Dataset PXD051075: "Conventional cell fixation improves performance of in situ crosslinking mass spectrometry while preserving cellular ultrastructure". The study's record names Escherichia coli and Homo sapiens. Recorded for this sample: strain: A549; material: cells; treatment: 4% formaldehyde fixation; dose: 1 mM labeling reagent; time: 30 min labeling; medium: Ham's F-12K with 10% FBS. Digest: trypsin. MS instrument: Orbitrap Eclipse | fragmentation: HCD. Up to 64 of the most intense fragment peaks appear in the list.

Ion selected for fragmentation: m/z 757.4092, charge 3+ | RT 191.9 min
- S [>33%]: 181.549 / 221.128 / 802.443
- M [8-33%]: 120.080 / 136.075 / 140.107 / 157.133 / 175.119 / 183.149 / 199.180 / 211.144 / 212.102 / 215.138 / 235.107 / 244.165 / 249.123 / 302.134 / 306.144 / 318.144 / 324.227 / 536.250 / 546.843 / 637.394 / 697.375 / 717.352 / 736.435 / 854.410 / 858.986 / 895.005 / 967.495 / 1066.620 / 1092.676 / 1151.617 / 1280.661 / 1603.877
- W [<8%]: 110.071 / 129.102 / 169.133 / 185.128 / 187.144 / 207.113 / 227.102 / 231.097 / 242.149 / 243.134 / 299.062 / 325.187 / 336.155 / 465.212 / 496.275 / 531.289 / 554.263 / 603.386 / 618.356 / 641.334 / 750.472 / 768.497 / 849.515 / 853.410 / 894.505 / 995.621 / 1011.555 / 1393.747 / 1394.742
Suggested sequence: TFSFAIPLIEK(prop)LHGELQDR
Confidence: 90%
Runners-up: none close
Molecular formula: C105H164N26O30
Backbone bonds with an ion: 13 of 18
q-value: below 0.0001
Protein: Nucleolar RNA helicase 2 (DDX21, Q9NR30)
Protein's organism: Homo sapiens
Observed mass: 2269.206 Da
Residues whose order the peaks leave open: T1-F2, P7-L8, G14-E15, L16-D18
Annotated peaks: imm H (110.071); imm F (120.080); internal AI-CO (157.133); y1+ (175.119); internal IP-CO (183.149); internal AI (185.128); internal FS-CO (207.113); internal IP (211.144); internal IE-CO (215.138); a2+ (221.128); internal FS (235.107); internal LQ (242.149); internal IE (243.134); b2+ (249.123); internal SFA (306.144); b3-H2O+ (318.144); internal IPL (324.227); b3+ (336.155); b4-H2O+ (465.212); y4+ (531.289); b5-H2O+ (536.250); b5+ (554.263); internal PLIEK(prop) (637.394); y11++ (697.375); y6+ (717.352); internal PLIEK(prop)L (750.472); y13++ (802.443); y7+ (854.410); y14++ (858.986); y15++ (894.505); y15++ isotope (895.005); y8+ (967.495); y17++ (1011.555); y9+ (1151.617); y10+ (1280.661); y11+ (1393.747); y11+ isotope (1394.742); y13+ (1603.877)